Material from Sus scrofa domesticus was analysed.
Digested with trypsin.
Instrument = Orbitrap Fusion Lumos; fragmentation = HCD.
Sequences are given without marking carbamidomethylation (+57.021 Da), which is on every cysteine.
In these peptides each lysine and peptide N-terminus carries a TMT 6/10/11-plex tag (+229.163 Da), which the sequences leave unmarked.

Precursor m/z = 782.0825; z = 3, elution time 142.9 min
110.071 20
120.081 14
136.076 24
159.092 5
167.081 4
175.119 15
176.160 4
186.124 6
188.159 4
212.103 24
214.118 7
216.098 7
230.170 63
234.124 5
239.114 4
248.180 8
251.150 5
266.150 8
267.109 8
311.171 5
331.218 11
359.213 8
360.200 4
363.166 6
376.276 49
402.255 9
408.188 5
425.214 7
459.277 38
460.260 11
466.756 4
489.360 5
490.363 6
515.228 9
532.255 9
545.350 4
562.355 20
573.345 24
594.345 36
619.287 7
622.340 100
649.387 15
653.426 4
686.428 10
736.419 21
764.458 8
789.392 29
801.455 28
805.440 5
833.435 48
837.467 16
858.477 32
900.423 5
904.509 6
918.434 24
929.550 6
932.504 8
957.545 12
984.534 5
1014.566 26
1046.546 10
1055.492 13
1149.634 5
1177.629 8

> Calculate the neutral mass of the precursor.
Neutral mass: 2343.226 Da; formula: (m/z − 1.00728) × 3.

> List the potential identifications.
1. TAGYPNVNVTNFTSSWK - 99%

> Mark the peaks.
120.081 imm F, 136.076 imm Y, 159.092 imm W, 186.124 int. NV-28, 212.103 int. PN, 214.118 int. NV, 216.098 int. TN, 230.170 tag ion, 311.171 int. PNV, 331.218 b1, 360.200 y4-17^2+, 363.166 int. TNF, 376.276 y1, 402.255 b2, 425.214 int. PNVN, 459.277 b3, 562.355 y2, 594.345 a4, 622.340 b4, 649.387 y3, 736.419 y4, 805.440 a6, 833.435 b6, 837.467 y5, 904.509 a7, 932.504 b7, 984.534 y6, 1046.546 b8